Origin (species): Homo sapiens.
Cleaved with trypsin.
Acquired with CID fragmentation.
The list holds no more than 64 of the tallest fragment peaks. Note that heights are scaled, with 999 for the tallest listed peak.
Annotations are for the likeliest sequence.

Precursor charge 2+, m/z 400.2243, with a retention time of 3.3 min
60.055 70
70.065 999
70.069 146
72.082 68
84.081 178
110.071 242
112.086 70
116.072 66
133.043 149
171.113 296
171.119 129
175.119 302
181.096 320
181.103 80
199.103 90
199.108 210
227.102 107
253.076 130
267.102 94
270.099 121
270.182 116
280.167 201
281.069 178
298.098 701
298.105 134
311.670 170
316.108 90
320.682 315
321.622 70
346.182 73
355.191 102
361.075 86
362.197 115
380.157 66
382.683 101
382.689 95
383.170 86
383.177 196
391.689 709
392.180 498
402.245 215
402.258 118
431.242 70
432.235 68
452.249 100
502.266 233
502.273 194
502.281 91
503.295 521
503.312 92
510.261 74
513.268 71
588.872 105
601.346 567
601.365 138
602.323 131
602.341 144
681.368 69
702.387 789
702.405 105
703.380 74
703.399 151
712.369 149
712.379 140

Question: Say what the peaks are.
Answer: 70.07 is imm(P) | 72.08 is imm(V) | 112.09 is imm(R-NH3) | 171.11 is a2 | 175.12 is y1 | 181.10 is b2-H2O | 199.11 is b2 | 270.18 is a3 | 280.17 is b3-H2O | 431.24 is y3 | 502.27 is y4 | 601.35 is y5 | 702.39 is y6

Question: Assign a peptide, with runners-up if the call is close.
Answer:
* PTVAQQR: very high, 98%